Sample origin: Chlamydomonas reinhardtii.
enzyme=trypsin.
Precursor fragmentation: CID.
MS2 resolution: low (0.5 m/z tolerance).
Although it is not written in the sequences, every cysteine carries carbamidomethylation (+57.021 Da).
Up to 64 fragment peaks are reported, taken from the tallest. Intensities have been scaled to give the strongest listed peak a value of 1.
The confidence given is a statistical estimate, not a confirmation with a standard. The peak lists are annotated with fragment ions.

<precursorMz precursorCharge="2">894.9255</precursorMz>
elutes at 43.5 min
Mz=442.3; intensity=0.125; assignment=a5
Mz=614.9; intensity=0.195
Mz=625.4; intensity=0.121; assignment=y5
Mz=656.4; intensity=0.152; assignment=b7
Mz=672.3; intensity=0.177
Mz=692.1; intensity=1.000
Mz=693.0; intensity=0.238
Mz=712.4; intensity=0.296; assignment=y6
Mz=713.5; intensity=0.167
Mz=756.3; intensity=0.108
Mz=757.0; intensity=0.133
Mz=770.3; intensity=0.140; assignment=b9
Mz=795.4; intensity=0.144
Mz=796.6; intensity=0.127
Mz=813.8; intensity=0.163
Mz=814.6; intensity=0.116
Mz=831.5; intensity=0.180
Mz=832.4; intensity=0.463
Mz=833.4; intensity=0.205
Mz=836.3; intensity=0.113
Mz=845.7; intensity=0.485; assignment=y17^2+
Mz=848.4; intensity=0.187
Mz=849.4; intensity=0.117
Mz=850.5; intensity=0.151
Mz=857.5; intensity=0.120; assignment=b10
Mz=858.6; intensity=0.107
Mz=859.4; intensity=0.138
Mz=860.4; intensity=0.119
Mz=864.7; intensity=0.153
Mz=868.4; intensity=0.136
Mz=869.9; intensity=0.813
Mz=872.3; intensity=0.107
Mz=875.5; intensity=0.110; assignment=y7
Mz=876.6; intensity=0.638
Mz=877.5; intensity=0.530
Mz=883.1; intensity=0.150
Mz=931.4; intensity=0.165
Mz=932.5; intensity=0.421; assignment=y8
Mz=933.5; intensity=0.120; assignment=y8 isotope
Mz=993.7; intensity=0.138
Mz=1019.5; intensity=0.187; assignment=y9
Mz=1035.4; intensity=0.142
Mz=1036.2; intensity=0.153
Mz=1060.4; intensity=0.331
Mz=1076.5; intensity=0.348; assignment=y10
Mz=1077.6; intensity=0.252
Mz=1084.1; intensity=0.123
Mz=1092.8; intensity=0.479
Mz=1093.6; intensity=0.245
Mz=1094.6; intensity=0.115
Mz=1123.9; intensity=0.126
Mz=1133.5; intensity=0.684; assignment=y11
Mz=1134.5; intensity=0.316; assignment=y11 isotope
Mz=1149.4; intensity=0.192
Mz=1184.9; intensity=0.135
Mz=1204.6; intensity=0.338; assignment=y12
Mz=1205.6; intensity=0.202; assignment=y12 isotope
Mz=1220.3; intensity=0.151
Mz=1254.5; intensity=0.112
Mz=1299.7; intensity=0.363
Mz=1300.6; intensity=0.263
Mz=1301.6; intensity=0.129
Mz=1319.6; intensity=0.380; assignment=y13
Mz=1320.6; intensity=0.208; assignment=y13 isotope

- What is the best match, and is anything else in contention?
  VADALDAGGSGYSSYSLR
Estimated probability: 0.99
Alternatives: none close

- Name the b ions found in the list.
  b7, b9 and b10.